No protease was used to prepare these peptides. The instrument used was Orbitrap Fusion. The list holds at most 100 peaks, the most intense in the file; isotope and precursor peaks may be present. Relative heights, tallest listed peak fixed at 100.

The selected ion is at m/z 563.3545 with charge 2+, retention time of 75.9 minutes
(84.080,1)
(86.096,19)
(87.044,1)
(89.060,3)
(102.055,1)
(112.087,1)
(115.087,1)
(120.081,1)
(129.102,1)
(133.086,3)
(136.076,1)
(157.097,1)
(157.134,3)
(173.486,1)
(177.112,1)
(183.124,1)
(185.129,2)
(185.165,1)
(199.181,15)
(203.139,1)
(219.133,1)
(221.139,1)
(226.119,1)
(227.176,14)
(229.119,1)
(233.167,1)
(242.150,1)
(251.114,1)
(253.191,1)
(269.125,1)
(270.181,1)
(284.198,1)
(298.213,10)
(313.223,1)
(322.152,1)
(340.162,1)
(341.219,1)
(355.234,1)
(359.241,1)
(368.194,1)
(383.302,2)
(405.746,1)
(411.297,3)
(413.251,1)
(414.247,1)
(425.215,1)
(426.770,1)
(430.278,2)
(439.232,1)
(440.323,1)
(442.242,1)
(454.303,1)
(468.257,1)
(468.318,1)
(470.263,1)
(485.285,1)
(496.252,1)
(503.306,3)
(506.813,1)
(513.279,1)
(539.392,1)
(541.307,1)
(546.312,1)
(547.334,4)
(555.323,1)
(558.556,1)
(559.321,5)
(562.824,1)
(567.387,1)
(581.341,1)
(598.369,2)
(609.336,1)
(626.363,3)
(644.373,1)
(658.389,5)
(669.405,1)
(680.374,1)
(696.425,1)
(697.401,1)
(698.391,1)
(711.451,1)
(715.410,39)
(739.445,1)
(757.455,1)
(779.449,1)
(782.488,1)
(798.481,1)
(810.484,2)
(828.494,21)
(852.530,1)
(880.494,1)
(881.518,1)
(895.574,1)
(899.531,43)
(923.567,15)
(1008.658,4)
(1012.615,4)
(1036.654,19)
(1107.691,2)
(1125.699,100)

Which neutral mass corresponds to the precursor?
1124.694 Da, where the mass equals 2 times (m/z − 1.00728).

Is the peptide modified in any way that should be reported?
Negative.

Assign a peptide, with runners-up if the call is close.
1) LLALGVERALA [99%]

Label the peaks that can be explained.
203.139 -> y2 +LA; 430.278 -> y4 +RA; 559.321 -> y5 +E; 658.389 -> y6 +V; 715.410 -> y7 +G; 828.494 -> y8 +L; 899.531 -> y9 +A; 1012.615 -> y10 +L; 506.813 -> y10++; 227.176 -> b2 +LL; 298.213 -> b3 +A; 411.297 -> b4 +L; 468.318 -> b5 +G; 567.387 -> b6 +V; 696.425 -> b7 +E; 852.530 -> b8 +R; 426.770 -> b8++; 923.567 -> b9 +A; 1036.654 -> b10 +L; 185.129 -> y2-H2O; 413.251 -> y4-NH3; 541.307 -> y5-H2O; 697.401 -> y7-H2O; 810.484 -> y8-H2O; 405.746 -> y8-H2O++; 881.518 -> y9-H2O; 199.181 -> a2; 383.302 -> a4; 440.323 -> a5; 539.392 -> a6; 895.574 -> a9; 1008.658 -> a10; 1125.699 -> prec; 129.102 -> internal GV-CO; 157.097 -> internal GV; 229.119 -> internal VE; 242.150 -> internal ALG; 270.181 -> internal LGV; 341.219 -> internal ALGV; 355.234 -> internal LALG; 442.242 -> internal GVER; 86.096 -> imm. L/I; 102.055 -> imm. E; 112.087 -> imm. R-NH3

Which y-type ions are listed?
y2, y4, y5, y6, y7, y8, y9 and y10.

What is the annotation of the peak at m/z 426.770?
m/z 426.770 is identified as b8++, representing the first 8 residues (LLALGVER), charge 2+.

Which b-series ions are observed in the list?
b2, b3, b4, b5, b6, b7, b8, b9 and b10.